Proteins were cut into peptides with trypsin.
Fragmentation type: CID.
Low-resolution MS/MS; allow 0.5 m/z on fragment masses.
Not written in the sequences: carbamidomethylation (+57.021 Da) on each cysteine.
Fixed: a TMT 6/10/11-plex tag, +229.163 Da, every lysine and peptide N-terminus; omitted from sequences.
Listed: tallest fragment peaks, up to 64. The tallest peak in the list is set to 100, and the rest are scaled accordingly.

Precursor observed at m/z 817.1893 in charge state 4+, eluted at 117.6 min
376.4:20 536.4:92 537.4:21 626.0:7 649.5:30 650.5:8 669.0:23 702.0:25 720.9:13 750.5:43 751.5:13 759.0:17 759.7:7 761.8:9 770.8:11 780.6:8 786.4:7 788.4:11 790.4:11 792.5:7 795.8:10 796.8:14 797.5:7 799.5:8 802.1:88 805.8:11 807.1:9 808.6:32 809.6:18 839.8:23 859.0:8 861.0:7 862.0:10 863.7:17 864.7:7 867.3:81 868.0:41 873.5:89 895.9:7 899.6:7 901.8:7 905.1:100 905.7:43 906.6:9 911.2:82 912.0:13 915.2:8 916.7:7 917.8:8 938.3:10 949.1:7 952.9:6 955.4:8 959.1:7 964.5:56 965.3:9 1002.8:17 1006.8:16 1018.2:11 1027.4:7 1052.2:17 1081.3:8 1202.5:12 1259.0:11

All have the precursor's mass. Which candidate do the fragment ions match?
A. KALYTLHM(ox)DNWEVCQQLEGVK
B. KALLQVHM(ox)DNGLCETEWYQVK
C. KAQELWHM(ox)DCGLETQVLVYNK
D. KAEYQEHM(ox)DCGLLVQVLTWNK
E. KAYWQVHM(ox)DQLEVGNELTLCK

Option E: KAYWQVHM(ox)DQLEVGNELTLCK.

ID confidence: strong, 90%
Alternative assignments: KAYW(ox)QVHMDQLEVGNELTLCK - very weak, 5%
Annotated peaks (top candidate): y1 (376.4), y2 (536.4), y2 13C (537.4), y3 (649.5), y3 13C (650.5), b12 3+ (669.0), b13 3+ (702.0), b14 3+ (720.9), y4 (750.5), y4 13C (751.5), b15 3+ (759.0), b16 3+ (802.1), b17 3+ (839.8), y5 (863.7), y5 13C (864.7), b18 3+ (873.5), b19 3+ (911.2), b11 2+ (938.3), b20 3+ (964.5), b12 2+ (1002.8), b13 2+ (1052.2), b16 2+ (1202.5), b17 2+ (1259.0)